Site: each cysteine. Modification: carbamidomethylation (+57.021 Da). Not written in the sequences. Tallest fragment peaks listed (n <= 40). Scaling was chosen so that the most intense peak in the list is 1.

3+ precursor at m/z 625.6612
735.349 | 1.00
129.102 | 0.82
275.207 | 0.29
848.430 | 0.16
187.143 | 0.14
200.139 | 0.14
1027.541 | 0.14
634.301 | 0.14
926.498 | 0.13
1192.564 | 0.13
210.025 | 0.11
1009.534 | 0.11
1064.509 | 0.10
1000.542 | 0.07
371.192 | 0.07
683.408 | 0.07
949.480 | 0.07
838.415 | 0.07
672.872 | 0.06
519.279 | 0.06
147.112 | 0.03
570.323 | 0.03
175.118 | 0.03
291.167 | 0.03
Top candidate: AKLEQIGADTITDEDKK
Conf.: confident
Runners-up: none
Mods: none; Chemical formula: C79H135N21O31; Explained intensity: 89%; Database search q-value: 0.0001; Protein: Membrane fusion protein (MFP) family protein (PP_0166, Q88RG4); Position in protein: 382-398; Protein's organism: Pseudomonas putida; Residues the ladder does not order: A1-K2, L3-Q5, G7-A8, E14-D15
Annotation: 147.112 = y1 | 275.207 = y2 | 519.279 = y4 | 634.301 = y5 | 735.349 = y6 | 848.430 = y7 | 949.480 = y8 | 1064.509 = y9 | 1192.564 = y11 | 838.415 = y15(2+) | 200.139 = b2 | 570.323 = b5 | 683.408 = b6 | 926.498 = b9 | 1027.541 = b10 | 129.102 = y1-18 | 1009.534 = b10-18 | 371.192 = internal-LEQ

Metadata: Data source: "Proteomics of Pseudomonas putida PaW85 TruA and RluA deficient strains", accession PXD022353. Material from Pseudomonas putida KT2440 was analysed. Sample details: strain: PaW85 (KT2440 isogenic); material: whole cells; genotype: truA deletion; medium: M9 glucose + casamino acids; time: mid-log phase. For digestion, trypsin was used. Mass spectrometer used: LTQ Orbitrap XL.